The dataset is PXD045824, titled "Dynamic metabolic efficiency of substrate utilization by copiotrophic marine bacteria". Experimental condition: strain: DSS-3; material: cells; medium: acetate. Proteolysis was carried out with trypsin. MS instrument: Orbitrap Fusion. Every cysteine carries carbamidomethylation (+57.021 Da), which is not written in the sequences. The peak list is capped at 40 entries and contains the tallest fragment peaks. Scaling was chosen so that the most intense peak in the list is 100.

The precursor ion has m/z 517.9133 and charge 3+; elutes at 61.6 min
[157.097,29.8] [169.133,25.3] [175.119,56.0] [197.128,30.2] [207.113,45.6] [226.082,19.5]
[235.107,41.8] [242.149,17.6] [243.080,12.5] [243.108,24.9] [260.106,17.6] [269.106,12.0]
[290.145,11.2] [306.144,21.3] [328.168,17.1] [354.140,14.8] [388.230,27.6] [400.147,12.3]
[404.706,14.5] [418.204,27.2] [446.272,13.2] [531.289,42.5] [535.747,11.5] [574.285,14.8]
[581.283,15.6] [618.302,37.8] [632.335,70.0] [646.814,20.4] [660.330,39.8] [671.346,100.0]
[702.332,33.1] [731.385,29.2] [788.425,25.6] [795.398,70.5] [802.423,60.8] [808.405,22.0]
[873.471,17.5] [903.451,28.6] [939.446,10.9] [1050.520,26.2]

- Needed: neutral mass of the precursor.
  Taking the proton mass 1.00728 off the m/z and then multiplying by 3 gives 1550.718 Da.

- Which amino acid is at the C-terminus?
  R = arginine.

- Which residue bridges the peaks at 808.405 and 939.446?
  A gap of 131.041 fits methionine (M), residue mass 131.040.

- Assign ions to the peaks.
  * 175.119 = y1
* 388.230 = y4
* 671.346 = y7
* 808.405 = y8
* 404.706 = y8^2+
* 939.446 = y9
* 535.747 = y10^2+
* 157.097 = b2
* 328.168 = PVM internal
* 400.147 = MMH internal

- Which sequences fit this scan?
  {"GVEPVMMHPADAAAR": "90%"}
Apparently also in the isolation window: MQNQFDKELQDR, 3+, precursor 517.91. Ions: b2 260.106, y2 290.145, y3 418.204, y4 531.289, y5 660.330, y6 788.425, y7 903.451, y8 1050.520